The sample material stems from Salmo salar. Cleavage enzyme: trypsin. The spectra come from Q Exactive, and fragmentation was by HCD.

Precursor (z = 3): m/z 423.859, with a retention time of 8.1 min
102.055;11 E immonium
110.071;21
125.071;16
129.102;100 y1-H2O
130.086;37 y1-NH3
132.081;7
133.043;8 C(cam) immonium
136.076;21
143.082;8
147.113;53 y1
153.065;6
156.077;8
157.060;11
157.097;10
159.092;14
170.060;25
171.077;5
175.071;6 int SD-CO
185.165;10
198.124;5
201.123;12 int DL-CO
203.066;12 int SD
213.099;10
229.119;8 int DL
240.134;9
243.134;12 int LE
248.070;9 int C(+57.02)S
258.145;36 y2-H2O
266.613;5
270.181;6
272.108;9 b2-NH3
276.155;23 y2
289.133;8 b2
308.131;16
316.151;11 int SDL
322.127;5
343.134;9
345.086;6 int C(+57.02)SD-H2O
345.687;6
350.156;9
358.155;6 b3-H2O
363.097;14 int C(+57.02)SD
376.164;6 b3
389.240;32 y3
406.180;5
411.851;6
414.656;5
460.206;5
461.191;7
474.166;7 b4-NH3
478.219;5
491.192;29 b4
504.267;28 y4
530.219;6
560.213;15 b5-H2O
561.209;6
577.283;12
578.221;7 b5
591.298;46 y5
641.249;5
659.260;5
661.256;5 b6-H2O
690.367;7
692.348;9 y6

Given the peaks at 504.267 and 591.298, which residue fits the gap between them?
Taking the difference yields 87.031, in agreement with serine (S), residue mass 87.032.

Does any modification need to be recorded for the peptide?
Yes, the peptide has carbamidomethylation on C2.

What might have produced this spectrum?
KC(+57.02)SDSTSDLEK (confidence 99%)